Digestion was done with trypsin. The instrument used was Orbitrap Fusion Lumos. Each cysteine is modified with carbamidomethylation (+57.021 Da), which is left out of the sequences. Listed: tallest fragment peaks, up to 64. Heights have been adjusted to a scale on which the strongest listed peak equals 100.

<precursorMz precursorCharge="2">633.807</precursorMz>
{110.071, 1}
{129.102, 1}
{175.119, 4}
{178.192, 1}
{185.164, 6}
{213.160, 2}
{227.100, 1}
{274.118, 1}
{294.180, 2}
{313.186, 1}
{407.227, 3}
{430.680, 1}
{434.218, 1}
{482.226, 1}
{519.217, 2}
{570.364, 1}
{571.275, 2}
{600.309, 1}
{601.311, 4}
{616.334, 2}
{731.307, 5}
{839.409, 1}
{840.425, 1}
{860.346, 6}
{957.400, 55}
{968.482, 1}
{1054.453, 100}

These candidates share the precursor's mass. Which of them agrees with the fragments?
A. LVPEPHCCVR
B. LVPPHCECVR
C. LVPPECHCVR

LVPPECHCVR, candidate C. Totals of matched b and y ions: 6 for A, 7 for B and 9 for C.

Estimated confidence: 99%
Peak identities: 110.07 -> imm(H) | 175.12 -> y1 | 185.16 -> a2 | 213.16 -> b2 | 227.10 -> int(PE) | 294.18 -> int(VPP) | 430.68 -> y6++ | 434.22 -> y3 | 519.22 -> y8-NH3++ | 571.28 -> y4 | 731.31 -> y5 | 860.35 -> y6 | 957.40 -> y7 | 1054.45 -> y8